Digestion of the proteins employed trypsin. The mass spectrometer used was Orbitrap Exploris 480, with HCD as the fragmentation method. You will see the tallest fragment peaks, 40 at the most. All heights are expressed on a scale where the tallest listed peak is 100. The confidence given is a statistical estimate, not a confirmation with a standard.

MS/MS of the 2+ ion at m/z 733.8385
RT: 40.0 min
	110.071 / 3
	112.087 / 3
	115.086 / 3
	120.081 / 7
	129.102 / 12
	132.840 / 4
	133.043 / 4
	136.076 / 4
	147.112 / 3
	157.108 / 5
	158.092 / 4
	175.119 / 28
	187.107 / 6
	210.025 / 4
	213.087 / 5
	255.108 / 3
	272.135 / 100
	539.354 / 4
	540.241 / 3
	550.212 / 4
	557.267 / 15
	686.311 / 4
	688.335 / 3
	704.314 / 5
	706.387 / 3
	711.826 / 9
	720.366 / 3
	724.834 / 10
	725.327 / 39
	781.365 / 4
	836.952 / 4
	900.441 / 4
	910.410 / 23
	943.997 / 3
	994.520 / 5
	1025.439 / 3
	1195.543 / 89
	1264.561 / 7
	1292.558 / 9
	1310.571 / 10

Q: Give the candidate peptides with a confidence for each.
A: RN[Deamidated]GIDETIC[Carbamidomethyl]TMR
ID confidence: 0.99

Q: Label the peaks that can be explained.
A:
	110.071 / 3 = ?
	112.087 / 3 = R-NH3 immonium
	115.086 / 3 = ?
	120.081 / 7 = ?
	129.102 / 12 = ?
	132.840 / 4 = ?
	133.043 / 4 = C(cam) immonium
	136.076 / 4 = ?
	147.112 / 3 = ?
	157.108 / 5 = y1-H2O
	158.092 / 4 = y1-NH3
	175.119 / 28 = y1
	187.107 / 6 = ?
	210.025 / 4 = ?
	213.087 / 5 = ?
	255.108 / 3 = b2-NH3
	272.135 / 100 = b2
	539.354 / 4 = ?
	540.241 / 3 = b5-NH3
	550.212 / 4 = y4-NH3
	557.267 / 15 = b5
	686.311 / 4 = b6
	688.335 / 3 = ?
	704.314 / 5 = ?
	706.387 / 3 = ?
	711.826 / 9 = ?
	720.366 / 3 = ?
	724.834 / 10 = p-H2O^2+
	725.327 / 39 = p-NH3^2+
	781.365 / 4 = y6
	836.952 / 4 = ?
	900.441 / 4 = b8
	910.410 / 23 = y7
	943.997 / 3 = ?
	994.520 / 5 = ?
	1025.439 / 3 = y8
	1195.543 / 89 = y10
	1264.561 / 7 = a11
	1292.558 / 9 = b11
	1310.571 / 10 = y11

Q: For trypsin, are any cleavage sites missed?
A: Total missed: 1 (after R1).

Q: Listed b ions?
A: b2, b5, b6, b8 and b11.

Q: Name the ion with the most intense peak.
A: m/z 272.135 is due to b2, that is, the first 2 residues (RN), charge 1+.